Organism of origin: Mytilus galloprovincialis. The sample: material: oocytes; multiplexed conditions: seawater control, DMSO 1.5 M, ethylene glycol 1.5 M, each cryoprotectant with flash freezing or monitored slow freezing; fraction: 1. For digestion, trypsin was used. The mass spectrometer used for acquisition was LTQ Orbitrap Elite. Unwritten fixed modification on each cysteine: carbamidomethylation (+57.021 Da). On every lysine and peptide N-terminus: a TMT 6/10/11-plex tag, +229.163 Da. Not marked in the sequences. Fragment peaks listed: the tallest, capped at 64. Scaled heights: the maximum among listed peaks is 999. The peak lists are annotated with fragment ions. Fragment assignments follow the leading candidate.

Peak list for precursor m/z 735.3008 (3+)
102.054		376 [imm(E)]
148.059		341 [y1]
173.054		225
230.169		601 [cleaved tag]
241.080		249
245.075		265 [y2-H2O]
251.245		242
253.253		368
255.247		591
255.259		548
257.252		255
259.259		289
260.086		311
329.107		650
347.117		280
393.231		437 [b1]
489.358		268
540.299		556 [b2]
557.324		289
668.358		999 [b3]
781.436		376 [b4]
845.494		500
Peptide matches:
  YFQINNEDEEEEDGDE, probability 90%
Molecular formula: C89[13C]4H131N20[15N]O41; Calculated monoisotopic mass: 2202.8916 Da; Precursor mass error: -5.0 ppm; Bonds covered: 5 of 15; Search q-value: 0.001; Protein: Large ribosomal subunit protein eL22 (MGAL_10B090182, A0A8B6F9E7); Organism: Mytilus galloprovincialis; Observed mass: 2202.881 Da